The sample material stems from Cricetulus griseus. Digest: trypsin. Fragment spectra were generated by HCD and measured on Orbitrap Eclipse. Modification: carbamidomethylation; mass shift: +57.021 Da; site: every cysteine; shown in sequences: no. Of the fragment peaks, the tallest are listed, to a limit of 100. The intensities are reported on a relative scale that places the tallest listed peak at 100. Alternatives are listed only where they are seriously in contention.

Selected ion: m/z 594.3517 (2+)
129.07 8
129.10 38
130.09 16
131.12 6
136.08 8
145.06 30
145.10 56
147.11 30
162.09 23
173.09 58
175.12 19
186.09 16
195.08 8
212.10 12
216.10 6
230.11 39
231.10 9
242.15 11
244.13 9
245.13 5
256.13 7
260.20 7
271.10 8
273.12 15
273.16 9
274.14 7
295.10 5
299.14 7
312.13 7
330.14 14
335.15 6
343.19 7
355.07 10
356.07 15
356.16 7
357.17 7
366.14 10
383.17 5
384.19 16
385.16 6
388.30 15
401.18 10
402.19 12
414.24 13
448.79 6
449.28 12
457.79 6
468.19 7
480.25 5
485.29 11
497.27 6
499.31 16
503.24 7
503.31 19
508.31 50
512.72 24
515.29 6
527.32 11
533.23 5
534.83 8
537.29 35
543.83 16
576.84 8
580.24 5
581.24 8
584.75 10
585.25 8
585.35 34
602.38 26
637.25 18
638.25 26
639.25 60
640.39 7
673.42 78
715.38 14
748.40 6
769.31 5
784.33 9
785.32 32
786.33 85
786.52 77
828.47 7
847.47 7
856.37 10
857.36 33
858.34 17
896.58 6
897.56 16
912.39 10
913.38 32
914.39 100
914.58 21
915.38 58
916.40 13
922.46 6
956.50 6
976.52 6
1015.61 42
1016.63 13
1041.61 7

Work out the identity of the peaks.
147.11 -> y1+ +K, 260.20 -> y2+ +I, 388.30 -> y3+ +K, 503.31 -> y4+ +D, 602.38 -> y5+ +V, 673.42 -> y6+ +A, 786.52 -> y7+ +L, 914.58 -> y8+ +Q, 457.79 -> y8++, 1015.61 -> y9+ +T, 508.31 -> y9++, 543.83 -> y10++ +A, 173.09 -> b2+ +TA, 274.14 -> b3+ +T, 402.19 -> b4+ +Q, 515.29 -> b5+ +L, 1041.61 -> b10+, 129.10 -> y1-H2O+, 130.09 -> y1-NH3+, 897.56 -> y8-NH3+, 448.79 -> y8-H2O++, 449.28 -> y8-NH3++, 499.31 -> y9-H2O++, 534.83 -> y10-H2O++, 256.13 -> b3-H2O+, 384.19 -> b4-H2O+, 385.16 -> b4-NH3+, 497.27 -> b5-H2O+, 145.10 -> a2+, 585.35 -> parent-H2O++, 343.19 -> internal-TQL, 414.24 -> internal-ATQL

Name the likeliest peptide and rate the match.
1. TATQLAVDKIK - 0.99

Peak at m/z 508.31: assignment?
What appears at m/z 508.31 is y9++, namely the last 9 residues (TQLAVDKIK), charge 2+.